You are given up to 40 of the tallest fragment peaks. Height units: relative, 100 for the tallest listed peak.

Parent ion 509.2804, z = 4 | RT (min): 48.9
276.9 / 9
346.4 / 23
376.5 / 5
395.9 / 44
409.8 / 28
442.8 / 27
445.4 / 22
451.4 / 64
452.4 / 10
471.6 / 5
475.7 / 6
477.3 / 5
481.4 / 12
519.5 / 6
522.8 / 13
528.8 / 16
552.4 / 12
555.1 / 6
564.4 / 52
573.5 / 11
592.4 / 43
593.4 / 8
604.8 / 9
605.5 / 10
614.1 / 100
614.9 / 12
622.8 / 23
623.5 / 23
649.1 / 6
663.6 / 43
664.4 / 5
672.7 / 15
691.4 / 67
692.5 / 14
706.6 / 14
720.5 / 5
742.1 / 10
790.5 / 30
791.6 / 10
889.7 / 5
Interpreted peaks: 276.9 = y2++ | 395.9 = b5++ | 445.4 = b6++ | 451.4 = y1 | 452.4 = y1 13C | 477.3 = b2 | 552.4 = y2 | 564.4 = a3 | 573.5 = y7++ | 592.4 = b3 or b8++ | 614.1 = y8-H2O++ | 622.8 = y8++ | 623.5 = y3 | 649.1 = b9++ | 672.7 = y9++ | 691.4 = b4 | 692.5 = b4 13C | 706.6 = b10++ | 720.5 = y4-H2O | 742.1 = b11++ | 790.5 = b5 | 791.6 = b5 13C | 889.7 = b6
Match: (+304.21)-TADVVVM(+15.99)M(+15.99)LDATK(+304.21)
Reliability: high
Mods: an iTRAQ 8-plex tag on the N-terminus, oxidation on M7, oxidation on M8 and an iTRAQ 8-plex tag on K13
Formula: C73[13C]14H152N20[15N]2O28S2
Calculated monoisotopic mass: 2033.0998 Da
Precursor mass error: -3.6 ppm
Explained intensity: 72%
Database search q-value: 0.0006
Protein match: Developmentally-regulated GTP-binding protein 2 (Drg2, A6HF46)
Protein positions: 139-151

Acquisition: Organism of origin: Rattus rattus. Sample conditions: material: INS-1E insulinoma cells; strain: INS-1E. Enzyme used for proteolysis: trypsin. Fragmentation: CID; instrument: LTQ Orbitrap Velos. Fragment tolerance: 0.5 m/z.